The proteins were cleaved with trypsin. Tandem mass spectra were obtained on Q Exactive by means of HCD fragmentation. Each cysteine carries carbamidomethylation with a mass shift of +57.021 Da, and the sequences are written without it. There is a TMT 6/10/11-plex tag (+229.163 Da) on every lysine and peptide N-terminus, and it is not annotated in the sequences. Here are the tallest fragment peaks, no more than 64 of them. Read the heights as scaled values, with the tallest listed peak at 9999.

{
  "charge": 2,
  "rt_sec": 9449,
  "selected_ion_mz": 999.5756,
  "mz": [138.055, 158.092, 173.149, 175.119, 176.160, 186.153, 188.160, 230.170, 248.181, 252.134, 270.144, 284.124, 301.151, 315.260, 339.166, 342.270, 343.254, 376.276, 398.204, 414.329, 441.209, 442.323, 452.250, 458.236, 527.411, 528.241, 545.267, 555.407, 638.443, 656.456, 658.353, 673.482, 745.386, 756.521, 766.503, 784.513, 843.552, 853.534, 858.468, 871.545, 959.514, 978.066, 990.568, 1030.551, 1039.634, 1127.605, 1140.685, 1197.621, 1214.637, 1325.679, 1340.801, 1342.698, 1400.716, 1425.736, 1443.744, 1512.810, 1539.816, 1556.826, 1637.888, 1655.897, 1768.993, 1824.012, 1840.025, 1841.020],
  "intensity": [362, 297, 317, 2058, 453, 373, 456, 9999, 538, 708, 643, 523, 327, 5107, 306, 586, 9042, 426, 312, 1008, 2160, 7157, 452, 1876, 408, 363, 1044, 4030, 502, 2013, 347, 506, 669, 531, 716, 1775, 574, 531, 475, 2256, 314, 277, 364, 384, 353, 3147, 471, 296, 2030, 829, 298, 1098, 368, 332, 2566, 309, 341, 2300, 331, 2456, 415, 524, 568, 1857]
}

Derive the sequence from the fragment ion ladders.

Precursor record: m/z 999.5756 | charge 2+ | neutral mass 1997.137 Da.

Series: y; read from: C-terminus; start: water plus a proton (19.018):
y1 175.119: +156.101 = R
y 458.236: +283.117 = possibly P + W
y 545.267: +87.031 = S
y 658.353: +113.086 = L/I
y 745.386: +87.033 = S
y 858.468: +113.082 = L/I
y 959.514: +101.046 = T
y 1030.551: +71.037 = A
y 1127.605: +97.054 = P
y 1214.637: +87.032 = S
y 1342.698: +128.061 = Q
y 1443.744: +101.046 = T
y 1556.826: +113.082 = L/I
y 1655.897: +99.071 = V
Taking the last y ion from MH+ leaves 342.25 = L/I with the terminal +229.16

The b-ion series, read from the N-terminus, with a start of 1.007 (one proton):
b1 343.254: +342.247 = L/I with the terminal +229.16
b2 442.323: +99.069 = V
b3 555.407: +113.084 = L/I
b4 656.456: +101.049 = T
b5 784.513: +128.057 = Q
b6 871.545: +87.032 = S
b8 1039.634: +168.089 = possibly A + P
b9 1140.685: +101.051 = T
b11 1340.801: +200.116 = possibly L/I + S, or T + V

Result: LVLTQSPATLSLS<283.117>R, incomplete where a mass is shown. L is written for L/I.

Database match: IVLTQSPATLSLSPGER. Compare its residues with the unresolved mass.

PGE weighs 283.117, for the gap of 283.117.
The peptide's calculated mass is 1997.136 Da.

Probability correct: 0.99
Fragment ions:
158.092 y1-NH3
175.119 y1
230.170 cleaved tag
252.134 internal PAT-H2O
270.144 internal PAT
284.124 internal PGE
315.260 a1
343.254 b1
414.329 a2
441.209 y4-NH3
442.323 b2
458.236 y4
527.411 a3
528.241 y5-NH3
545.267 y5
555.407 b3
638.443 b4-H2O
656.456 b4
658.353 y6
745.386 y7
756.521 a5
766.503 b5-H2O
784.513 b5
843.552 a6
853.534 b6-H2O
858.468 y8
871.545 b6
959.514 y9
990.568 precursor-H2O++
1030.551 y10
1039.634 b8
1127.605 y11
1140.685 b9
1197.621 y12-NH3
1214.637 y12
1325.679 y13-NH3
1340.801 b11
1342.698 y13
1425.736 y14-H2O
1443.744 y14
1556.826 y15
1637.888 y16-H2O
1655.897 y16